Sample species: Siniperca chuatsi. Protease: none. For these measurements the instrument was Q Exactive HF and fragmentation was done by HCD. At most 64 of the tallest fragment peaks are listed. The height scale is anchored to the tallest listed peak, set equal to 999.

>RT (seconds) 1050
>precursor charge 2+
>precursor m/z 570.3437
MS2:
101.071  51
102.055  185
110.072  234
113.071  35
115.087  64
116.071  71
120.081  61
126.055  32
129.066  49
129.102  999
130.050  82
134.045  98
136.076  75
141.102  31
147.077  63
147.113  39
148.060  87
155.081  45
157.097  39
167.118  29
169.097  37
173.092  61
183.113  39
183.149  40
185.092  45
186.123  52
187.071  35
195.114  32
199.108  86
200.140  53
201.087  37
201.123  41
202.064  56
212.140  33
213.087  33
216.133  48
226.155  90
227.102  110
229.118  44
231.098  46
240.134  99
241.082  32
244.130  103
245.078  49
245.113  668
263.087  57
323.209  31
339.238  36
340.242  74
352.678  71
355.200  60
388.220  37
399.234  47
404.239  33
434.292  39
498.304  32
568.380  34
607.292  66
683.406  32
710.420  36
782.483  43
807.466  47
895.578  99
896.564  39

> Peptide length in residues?
Length: 12 residues.

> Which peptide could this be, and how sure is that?
GAAKAVGKVIPE
Confidence: firm

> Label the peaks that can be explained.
[(148.060, "y1"), (245.113, "y2"), (129.066, "b2"), (399.234, "b5"), (498.304, "b6"), (782.483, "b9"), (895.578, "b10"), (130.050, "y1-H2O"), (227.102, "y2-H2O"), (101.071, "a2"), (102.055, "Imm-E")]

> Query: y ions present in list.
y1 and y2.